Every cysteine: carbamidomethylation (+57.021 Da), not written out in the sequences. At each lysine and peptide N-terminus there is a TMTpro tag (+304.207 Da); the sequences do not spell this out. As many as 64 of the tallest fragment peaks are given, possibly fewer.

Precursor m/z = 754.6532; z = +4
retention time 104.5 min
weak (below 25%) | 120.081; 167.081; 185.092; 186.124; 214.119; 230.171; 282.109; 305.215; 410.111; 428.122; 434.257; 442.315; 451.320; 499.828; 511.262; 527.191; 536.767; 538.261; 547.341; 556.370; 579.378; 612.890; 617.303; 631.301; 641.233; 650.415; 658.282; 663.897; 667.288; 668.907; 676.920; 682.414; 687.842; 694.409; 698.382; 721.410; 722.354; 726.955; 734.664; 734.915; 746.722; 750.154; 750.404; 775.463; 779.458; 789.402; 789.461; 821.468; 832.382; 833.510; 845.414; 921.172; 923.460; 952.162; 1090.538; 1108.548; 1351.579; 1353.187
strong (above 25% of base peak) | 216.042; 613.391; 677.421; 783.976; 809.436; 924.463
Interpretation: ERLY(ph)EWISIDKDEAGAK, very high
Chemical formula: C114[13C]21H215N26[15N]6O42P; Calculated monoisotopic mass: 3014.5936 Da; Mass error: -3.3 ppm; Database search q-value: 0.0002; Taxon: Homo sapiens; Neutral mass: 3014.584 Da; Residues whose order the peaks leave open: R2-E5, S8-I9, K11-D12, G15-A16
Peak labels: 216.042 (imm. Y(ph)) | 305.215 (tag ion) | 434.257 (b1) | 451.320 (y1) | 538.261 (b5(2+)) | 579.378 (y3) | 631.301 (b6(2+)) | 650.415 (y4) | 663.897 (y7(2+)) | 687.842 (b7(2+)) | 721.410 (y8(2+)) | 722.354 (b8-H2O(2+)) | 750.154 (parent-H2O(4+)) | 750.404 (parent-NH3(4+)) | 779.458 (y5) | 789.402 (b13(3+)) | 821.468 (y10(2+)) | 845.414 (b10(2+))

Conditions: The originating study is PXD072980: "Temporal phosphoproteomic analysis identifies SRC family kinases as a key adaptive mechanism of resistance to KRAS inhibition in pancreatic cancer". Sample from Homo sapiens. Experimental condition: strain: Panc 04.03; material: pancreatic cancer cells. The protease here was trypsin. Mass spectrometer Orbitrap Exploris 480, fragmentation HCD.